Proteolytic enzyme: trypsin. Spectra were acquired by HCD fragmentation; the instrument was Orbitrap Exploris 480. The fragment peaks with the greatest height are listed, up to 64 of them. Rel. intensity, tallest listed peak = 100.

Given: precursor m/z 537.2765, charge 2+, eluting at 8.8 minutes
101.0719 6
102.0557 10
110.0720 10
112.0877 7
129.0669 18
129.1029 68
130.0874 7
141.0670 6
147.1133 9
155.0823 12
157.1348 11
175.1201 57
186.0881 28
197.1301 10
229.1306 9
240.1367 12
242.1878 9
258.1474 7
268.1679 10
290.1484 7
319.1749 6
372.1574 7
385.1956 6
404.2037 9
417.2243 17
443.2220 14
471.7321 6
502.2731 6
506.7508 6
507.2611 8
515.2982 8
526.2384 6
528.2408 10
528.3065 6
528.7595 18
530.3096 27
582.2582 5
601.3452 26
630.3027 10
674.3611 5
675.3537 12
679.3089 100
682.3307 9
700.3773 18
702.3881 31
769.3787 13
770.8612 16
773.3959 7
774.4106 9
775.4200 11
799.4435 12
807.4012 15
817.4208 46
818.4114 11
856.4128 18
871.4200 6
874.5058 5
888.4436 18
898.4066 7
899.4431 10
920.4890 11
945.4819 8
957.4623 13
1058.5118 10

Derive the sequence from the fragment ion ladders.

The precursor's neutral mass is 1072.538 Da, given m/z 537.2765 and charge 2+.

y-ion series, C-terminus onward, starting at 19.018 (water plus a proton):
y1 175.1201: +156.1023 = R
y3 417.2243: +242.1042 = possibly N + Q (order not shown)
y4 530.3096: +113.0853 = L/I
y5 601.3452: +71.0356 = A
y6 702.3881: +101.0429 = T
y7 817.4208: +115.0327 = D
y(n) 945.4819: +128.0611 = possibly Q, or A + G (order not shown)
From the last y ion up to MH+: 128.06 = possibly Q, or A + G (order not shown)

We read the b series from the N-terminus, starting from a proton (1.007):
b(n) 129.0669: +128.0596 = possibly Q, or A + G (order not shown)
b(n) 186.0881: +57.0212 = G
b(n) 372.1574: +186.0693 = possibly W, or A + D, or E + G (order not shown)

Joining the ladders at b 186.0881 and y 817.4208: 71.04 = A

From these steps alone: <gap 128.0596>GADTAL<gap 242.1042>R. I and L are not distinguished.

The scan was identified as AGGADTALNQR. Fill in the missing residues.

AG accounts for the 128.0596 gap (calc. 128.059).
NQ accounts for the 242.1042 gap (calc. 242.102).
The whole peptide comes to 1072.526 Da, against 1072.538 measured.

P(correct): 0.99
Annotation: y1 +R (175.12), y3 +NQ (417.22), y4 +L (530.31), y5 +A (601.35), y6 +T (702.39), y7 +D (817.42), y9 +GA (945.48), b2 +AG (129.07), b3 +G (186.09), b5 +AD (372.16), a2 (101.07), p-NH3 2+ (528.76), R-NH3 immonium (112.09)